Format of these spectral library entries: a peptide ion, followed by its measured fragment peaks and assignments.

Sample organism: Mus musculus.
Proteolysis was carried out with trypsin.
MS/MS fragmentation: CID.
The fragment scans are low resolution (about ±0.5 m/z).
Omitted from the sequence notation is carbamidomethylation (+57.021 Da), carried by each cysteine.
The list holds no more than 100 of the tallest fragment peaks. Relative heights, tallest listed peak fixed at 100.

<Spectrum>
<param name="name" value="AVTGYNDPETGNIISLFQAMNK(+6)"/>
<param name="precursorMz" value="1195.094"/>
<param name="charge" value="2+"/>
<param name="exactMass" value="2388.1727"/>
<mass_to_charge>393.05 398.10 451.27 464.22 469.29 470.09 476.40 492.43 551.32 579.39 580.24 582.98 597.25 686.14 704.22 709.34 710.48 721.19 722.28 744.42 745.49 840.27 851.47 852.33 858.56 944.41 945.39 947.27 948.44 979.51 1004.32 1007.43 1013.40 1030.73 1041.49 1048.45 1049.37 1057.52 1058.64 1061.04 1063.22 1064.18 1101.94 1114.74 1123.26 1138.99 1170.46 1178.96 1257.49 1309.77 1315.48 1321.88 1325.08 1332.55 1334.33 1339.30 1341.76 1342.72 1367.30 1370.57 1379.79 1396.06 1412.83 1418.68 1425.74 1428.28 1428.93 1430.09 1442.76 1443.70 1444.74 1445.66 1446.73 1447.75 1465.36 1481.76 1532.65 1533.72 1544.18 1600.84 1610.81 1627.67 1628.68 1645.82 1646.77 1647.67 1668.91 1670.01 1670.97 1776.75 1783.94 1784.68 1786.01 1793.06 1793.85 1898.11 1898.88 1921.16 1921.96 1993.92</mass_to_charge>
<I>6 9 6 11 12 13 7 8 20 12 17 6 14 5 12 6 8 23 19 53 13 7 9 12 23 73 44 7 7 6 8 6 8 15 9 8 12 40 7 6 7 6 8 19 9 12 11 11 9 8 14 8 11 20 10 6 25 33 8 6 8 6 5 12 5 10 15 21 13 19 18 24 36 16 6 7 10 8 6 11 9 17 8 7 20 5 58 100 40 9 13 16 10 10 8 11 10 13 18 9</I>
<ann>"" "y3" "y4-H2O" "a5" "y4" "" "" "b5" "" "y5-H2O" "y5-NH3" "" "y5" "" "b7-NH3" "" "" "b7" "" "y6" "y6 13C" "y7-NH3" "" "" "" "y8" "y8 13C" "b9" "" "" "" "" "" "" "" "b10" "" "y9" "y9 13C" "" "" "" "" "" "" "" "y10" "" "" "" "b13-NH3" "" "" "b13" "" "" "y12" "" "" "" "" "" "" "" "y13-NH3" "" "" "" "y13" "" "" "b14" "" "" "" "" "b15" "b15 13C" "" "" "" "b16-H2O" "b16-H2O 13C" "b16" "" "" "y15" "" "" "" "y16" "" "" "b17" "" "y17" "" "" "" ""</ann>
</Spectrum>
Match confidence: 0.99

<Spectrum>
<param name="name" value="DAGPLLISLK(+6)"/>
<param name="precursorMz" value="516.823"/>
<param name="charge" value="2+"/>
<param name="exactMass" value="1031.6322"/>
<mass_to_charge>153.23 156.91 159.04 160.10 175.13 187.10 187.91 199.08 226.25 244.09 266.17 267.97 315.15 326.08 326.97 340.11 340.97 353.21 353.82 354.44 362.77 365.30 374.90 381.21 395.48 408.20 409.64 421.36 423.94 424.76 436.19 437.23 439.10 441.34 451.08 451.70 452.84 454.20 455.13 456.26 466.33 467.25 470.09 472.22 478.21 479.31 481.14 484.69 485.65 486.43 487.33 488.43 494.94 496.22 496.94 498.22 499.14 500.26 501.46 507.97 508.75 510.74 539.75 549.37 550.34 567.33 568.22 579.50 580.46 592.45 610.35 634.93 651.48 660.39 662.29 663.25 674.98 680.31 681.38 691.89 692.68 693.51 695.22 708.62 713.43 749.39 767.47 789.49 790.52 805.43 819.48 845.51 846.55 847.61 848.50 863.39 866.57 880.41 881.26 889.47</mass_to_charge>
<I>2 2 20 2 3 28 3 2 2 15 5 2 2 1 2 2 4 57 8 3 2 2 2 2 40 2 1 3 75 3 3 3 9 2 3 2 3 12 6 4 55 10 3 4 4 2 2 2 2 3 2 2 2 3 3 2 8 2 2 40 2 2 3 11 3 24 8 28 4 2 1 5 2 1 14 3 3 30 10 2 7 2 2 2 4 4 3 48 21 2 2 3 100 39 2 2 2 12 4 2</I>
<ann>"y1" "" "a2" "" "" "b2" "" "" "" "b3" "y2" "" "" "" "" "" "" "y3" "" "" "" "" "" "" "y7(2+)" "" "" "" "y8(2+)" "" "b5-H2O" "" "" "" "" "" "" "b5" "" "" "y4" "y4 13C" "" "" "" "" "" "" "" "" "" "" "" "" "" "" "" "" "" "parent-H2O(2+)" "" "" "" "b6-H2O" "b6-H2O 13C" "b6" "b6 13C" "y5" "y5 13C" "" "" "" "" "" "b7-H2O" "b7-H2O 13C" "" "b7" "b7 13C" "" "" "" "" "" "" "b8-H2O" "b8" "y7" "y7 13C" "" "" "" "y8" "y8 13C" "" "" "" "b9" "b9 13C" ""</ann>
</Spectrum>
Match confidence: 0.99

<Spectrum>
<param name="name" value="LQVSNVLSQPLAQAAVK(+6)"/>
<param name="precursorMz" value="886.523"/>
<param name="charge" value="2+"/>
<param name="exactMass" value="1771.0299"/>
<mass_to_charge>323.26 341.19 394.30 414.26 432.27 433.27 440.16 488.32 507.40 511.09 513.17 522.34 525.13 553.26 554.25 555.25 556.29 593.45 594.29 606.24 607.17 618.20 619.22 623.38 624.30 625.32 626.22 641.35 642.39 719.37 720.52 732.26 733.29 734.25 736.29 737.41 754.49 765.68 773.95 791.29 803.50 804.52 810.40 811.30 812.43 824.30 829.17 838.07 841.40 842.50 845.42 868.36 869.20 877.17 914.55 925.32 931.56 932.61 934.45 935.35 951.63 952.48 953.43 960.53 961.60 962.42 969.55 970.56 1018.58 1019.58 1036.63 1037.51 1038.61 1039.53 1088.53 1089.51 1090.46 1114.58 1131.70 1132.65 1179.56 1180.61 1201.57 1216.47 1217.63 1218.55 1219.60 1230.77 1231.64 1250.62 1251.66 1268.58 1339.74 1344.84 1345.79 1378.69 1379.66 1431.85 1432.84 1619.98</mass_to_charge>
<I>4 4 5 3 4 3 4 3 3 2 3 7 2 7 9 5 3 7 3 3 4 3 3 4 12 3 3 18 4 2 3 6 7 7 3 7 17 4 9 4 100 17 3 4 4 6 3 3 6 4 2 4 8 5 4 4 16 5 4 4 6 12 5 6 8 4 25 10 44 14 3 9 8 6 4 5 4 3 40 21 4 4 4 2 4 8 4 7 3 6 3 3 3 4 2 5 4 5 6 6</I>
<ann>"" "b3" "y4" "" "" "" "" "" "" "" "" "y5" "" "" "" "" "" "y6" "y6 13C" "" "" "" "" "b6-H2O" "b6-NH3" "b6-NH3 13C" "" "b6" "b6 13C" "" "" "" "" "" "" "b7-NH3" "b7" "" "" "" "y8" "y8 13C" "" "" "" "" "" "" "b8" "b8 13C" "" "" "" "" "y9-NH3" "" "y9" "y9 13C" "" "" "b9-H2O" "b9-NH3" "b9-NH3 13C" "" "" "" "b9" "b9 13C" "y10" "y10 13C" "" "" "" "" "" "" "" "" "y11" "y11 13C" "" "" "" "" "" "" "" "y12" "y12 13C" "b12" "b12 13C" "" "" "y13" "y13 13C" "b13" "b13 13C" "" "b14-NH3" "b16"</ann>
</Spectrum>
Match confidence: 0.99